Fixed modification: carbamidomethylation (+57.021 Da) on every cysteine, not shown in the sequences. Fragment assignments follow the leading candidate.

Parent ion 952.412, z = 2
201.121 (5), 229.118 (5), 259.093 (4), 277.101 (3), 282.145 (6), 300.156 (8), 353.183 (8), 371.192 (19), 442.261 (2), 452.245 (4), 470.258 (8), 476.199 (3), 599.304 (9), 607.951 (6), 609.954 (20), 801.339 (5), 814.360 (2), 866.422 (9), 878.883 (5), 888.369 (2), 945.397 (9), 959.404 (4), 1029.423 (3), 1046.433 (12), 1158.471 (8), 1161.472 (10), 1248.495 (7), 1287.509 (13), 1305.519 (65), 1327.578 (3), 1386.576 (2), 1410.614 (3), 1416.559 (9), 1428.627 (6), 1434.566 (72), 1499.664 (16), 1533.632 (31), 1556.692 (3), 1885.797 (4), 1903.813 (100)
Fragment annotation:
ion	m/z
a_2+	201.121
b_2+	229.118
y_2-H2O+	259.093
y_2+	277.101
b_3-H2O+	282.145
b_3+	300.156
b_4-H2O+	353.183
b_4+	371.192
b_5-H2O+	452.245
b_5+	470.258
y_5+	476.199
b_6+	599.304
y_8+	801.339
b_18++	814.360
b_19++	878.883
y_9+	888.369
y_10+	945.397
y_11+	1046.433
y_12+	1161.472
y_13+	1248.495
y_14-H2O+	1287.509
y_14+	1305.519
b_14+	1327.578
b_15-H2O+	1410.614
y_15-H2O+	1416.559
b_15+	1428.627
y_15+	1434.566
b_16+	1499.664
y_16+	1533.632
b_17+	1556.692
precursor+	1903.813
Candidate sequences:
1. EVAAVEGSDTGSHSTAGAEE (very high, 99%)
Modified residues: none
Elemental formula: C75H118N22O36
Theoretical neutral mass: 1902.8079 Da
Explained intensity: 89%
Bonds covered: 17 of 19
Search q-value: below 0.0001
Observed mass: 1902.809 Da
Order not fixed by the main ion series: E1-V2, H13-S14

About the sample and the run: The biological source of the sample is Pseudomonas fluorescens. Conditions of this sample: material: cells; medium: BHI broth; time: 24 h growth; extract: whole-cell lysate, tryptic digest. The peptides result from digestion with trypsin. For these measurements the instrument was TripleTOF 6600.